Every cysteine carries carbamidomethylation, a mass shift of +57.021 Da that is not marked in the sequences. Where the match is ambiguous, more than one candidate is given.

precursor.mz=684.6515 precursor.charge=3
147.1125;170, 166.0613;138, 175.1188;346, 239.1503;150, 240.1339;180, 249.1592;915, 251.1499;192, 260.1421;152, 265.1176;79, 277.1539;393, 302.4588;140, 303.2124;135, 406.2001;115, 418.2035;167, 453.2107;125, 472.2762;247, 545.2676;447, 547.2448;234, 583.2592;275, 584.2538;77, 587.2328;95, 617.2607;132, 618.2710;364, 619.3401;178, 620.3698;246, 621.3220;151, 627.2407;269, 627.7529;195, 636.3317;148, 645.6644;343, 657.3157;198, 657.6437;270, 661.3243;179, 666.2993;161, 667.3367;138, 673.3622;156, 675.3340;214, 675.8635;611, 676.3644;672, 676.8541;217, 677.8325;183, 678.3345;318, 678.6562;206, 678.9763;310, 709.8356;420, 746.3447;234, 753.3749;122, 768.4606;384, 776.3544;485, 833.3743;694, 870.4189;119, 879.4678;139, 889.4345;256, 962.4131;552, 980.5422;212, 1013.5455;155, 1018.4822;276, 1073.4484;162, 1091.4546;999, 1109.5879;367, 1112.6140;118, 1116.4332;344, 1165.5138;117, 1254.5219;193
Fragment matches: y1 (175.1188); y2 (303.2124); y5 (661.3243); y6 (776.3544); y7 (889.4345); y8 (1018.4822); y9 (1165.5138); y9 2+ (583.2592); y12 2+ (709.8356); y12-CH4SO 2+ (677.8325); b2-H2O (239.1503); b2-NH3 (240.1339); b5-NH3 (617.2607); b6-CH4SO (667.3367); prec-H2O 3+ (678.6562); prec-NH3 3+ (678.9763)
Leading candidate: QKM[+15.9949]ETPGVM[+15.9949]EIDNDEKR
Probability: 99%
Modified residues: oxidation on M3 and oxidation on M9
Chemical formula: C82H138N24O33S2
Calculated mass: 2050.9300 Da
Cleavages seen: 8 of 16
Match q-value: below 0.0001
Observed mass: 2050.933 Da
Residues the ladder does not order: Q1-T5, P6-V8, N13-E15

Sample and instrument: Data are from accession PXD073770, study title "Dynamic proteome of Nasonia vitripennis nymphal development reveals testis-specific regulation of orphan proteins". The sample derives from Nasonia vitripennis. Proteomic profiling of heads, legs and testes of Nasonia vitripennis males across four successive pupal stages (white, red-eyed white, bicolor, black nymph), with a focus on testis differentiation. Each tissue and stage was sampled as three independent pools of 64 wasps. The digesting enzyme was trypsin. Source instrument: Q Exactive HF.